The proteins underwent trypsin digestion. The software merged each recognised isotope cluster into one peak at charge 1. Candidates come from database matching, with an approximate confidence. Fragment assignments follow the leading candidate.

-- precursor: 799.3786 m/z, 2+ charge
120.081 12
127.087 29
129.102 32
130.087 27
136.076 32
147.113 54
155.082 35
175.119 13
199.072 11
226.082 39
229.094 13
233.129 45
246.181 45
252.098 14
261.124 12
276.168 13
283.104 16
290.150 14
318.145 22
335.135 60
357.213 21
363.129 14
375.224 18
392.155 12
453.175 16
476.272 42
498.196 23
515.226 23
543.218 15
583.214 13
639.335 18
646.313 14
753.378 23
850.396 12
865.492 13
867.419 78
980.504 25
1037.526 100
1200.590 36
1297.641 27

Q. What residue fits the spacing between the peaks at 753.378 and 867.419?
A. A residue mass of 114.043, that of asparagine (N), matches the observed gap of 114.041.

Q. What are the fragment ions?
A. 147.11 (y1 +K), 246.18 (y2 +V), 375.22 (y3 +E), 476.27 (y4 +T), 639.34 (y5 +Y), 753.38 (y6 +N), 867.42 (y7 +N), 980.50 (y8 +I), 1037.53 (y9 +G), 1200.59 (y10 +Y), 1297.64 (y11 +P), 129.10 (y1-H2O), 130.09 (y1-NH3), 357.21 (y3-H2O), 850.40 (y7-NH3), 226.08 (b2-H2O), 283.10 (b3-H2O), 543.22 (b5-H2O), 127.09 (internal GP-CO), 155.08 (internal GP), 229.09 (internal NN), 233.13 (internal PY-CO), 261.12 (internal PY), 318.15 (internal GPY), 392.16 (internal NNY), 136.08 (imm. Y)

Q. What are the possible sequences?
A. ENGPYGINNYTEVK
Match probability: 0.99

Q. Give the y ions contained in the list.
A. y1, y2, y3, y4, y5, y6, y7, y8, y9, y10 and y11.

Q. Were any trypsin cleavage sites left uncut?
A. None.

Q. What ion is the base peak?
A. m/z 1037.526 represents y9, namely the last 9 residues (GINNYTEVK), charge 1+.

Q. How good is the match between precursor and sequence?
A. The calculated m/z comes out at 799.3783, for an error of +0.4 ppm.